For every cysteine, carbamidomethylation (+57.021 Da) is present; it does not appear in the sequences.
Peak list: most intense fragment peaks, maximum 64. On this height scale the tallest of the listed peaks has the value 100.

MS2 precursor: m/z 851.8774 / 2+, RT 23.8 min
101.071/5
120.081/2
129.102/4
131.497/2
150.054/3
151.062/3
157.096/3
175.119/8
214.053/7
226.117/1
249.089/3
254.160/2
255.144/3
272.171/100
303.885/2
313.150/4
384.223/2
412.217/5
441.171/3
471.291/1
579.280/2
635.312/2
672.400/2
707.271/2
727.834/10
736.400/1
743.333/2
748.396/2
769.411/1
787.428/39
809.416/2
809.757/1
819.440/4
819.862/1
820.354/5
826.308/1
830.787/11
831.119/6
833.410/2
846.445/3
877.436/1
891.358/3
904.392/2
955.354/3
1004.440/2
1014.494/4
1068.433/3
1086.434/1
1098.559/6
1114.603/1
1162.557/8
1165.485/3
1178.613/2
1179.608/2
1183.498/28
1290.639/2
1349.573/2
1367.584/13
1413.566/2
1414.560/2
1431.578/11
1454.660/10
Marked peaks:
| m/z | ion |
|---|---|
| 175.119 | y1+ +R |
| 272.171 | y2+ +P |
| 635.312 | y5+ +FTD |
| 748.396 | y6+ +I |
| 877.436 | y7+ +E |
| 1014.494 | y8+ +H |
| 1454.660 | y13+ |
| 727.834 | y13++ |
| 249.089 | b2+ +TM[+15.9949] |
| 826.308 | b8+ |
| 955.354 | b9+ +E |
| 1068.433 | b10+ +I |
| 1431.578 | b13+ +FTD |
| 254.160 | y2-H2O+ |
| 255.144 | y2-NH3+ |
| 891.358 | b9-CH4SO+ |
| 1004.440 | b10-CH4SO+ |
| 1367.584 | b13-CH4SO+ |
| 1413.566 | b13-H2O+ |
| 1414.560 | b13-NH3+ |
| 441.171 | internal-PGGND |
| 120.081 | immonium F |
Top candidate: TM[+15.9949]PGGNDHEIFTDPR 99%
Mods: oxidation on M2
Chemical formula: C71H107N21O26S
Monoisotopic mass: 1701.7417 Da
Matched intensity: 50%
Protein's organism: Homo sapiens

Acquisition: Biological source: Homo sapiens. Conditions of this sample: material: right atrium biopsy; clinical group: mitral valve regurgitation; fraction: 11. Proteolysis: trypsin. Spectra were recorded on Q Exactive using HCD fragmentation.